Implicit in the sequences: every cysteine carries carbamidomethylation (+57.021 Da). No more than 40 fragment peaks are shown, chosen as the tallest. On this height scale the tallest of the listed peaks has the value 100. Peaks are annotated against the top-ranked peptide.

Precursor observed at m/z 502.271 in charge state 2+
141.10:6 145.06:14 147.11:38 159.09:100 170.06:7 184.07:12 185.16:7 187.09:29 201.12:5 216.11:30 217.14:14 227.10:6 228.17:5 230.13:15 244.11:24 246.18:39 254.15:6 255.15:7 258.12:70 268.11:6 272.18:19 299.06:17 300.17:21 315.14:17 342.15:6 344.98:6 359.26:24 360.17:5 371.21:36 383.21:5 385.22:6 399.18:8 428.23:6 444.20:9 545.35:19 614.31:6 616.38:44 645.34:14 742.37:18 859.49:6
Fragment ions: 147.11 y1, 246.18 y2, 359.26 y3, 545.35 y4, 616.38 y5, 859.49 y7, 145.06 b2, 228.17 y2-H2O, 184.07 b3-H2O, 216.11 int(GW-CO), 230.13 int(WA-CO), 244.11 int(GW), 258.12 int(WA), 272.18 int(WL-CO), 300.17 int(WL), 315.14 int(GWA), 371.21 int(AWL), 444.20 int(WAW), 159.09 imm(W)
Candidate sequences:
1. GSGWAWLVK - 0.99
Modifications: none | Molecular formula: C49H70N12O11 | Monoisotopic mass: 1002.5287 Da | Share of listed intensity explained: 74% | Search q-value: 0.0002 | Taxon: Madurella mycetomatis | Neutral mass: 1002.527 Da | Specificity: one end was not made by the enzyme

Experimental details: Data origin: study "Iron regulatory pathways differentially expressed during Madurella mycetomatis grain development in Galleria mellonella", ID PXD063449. Origin (species): Madurella mycetomatis. Experimental condition: strain: MM55; material: mycelia; treatment: iron limitation; time: 7 days; medium: iron-deplete yeast nitrogen base with glucose and glutamine, pH 6.5; extract: SDS lysate, FASP tryptic digest. Enzyme used for proteolysis: trypsin. Acquisition details: instrument Q Exactive, fragmentation HCD.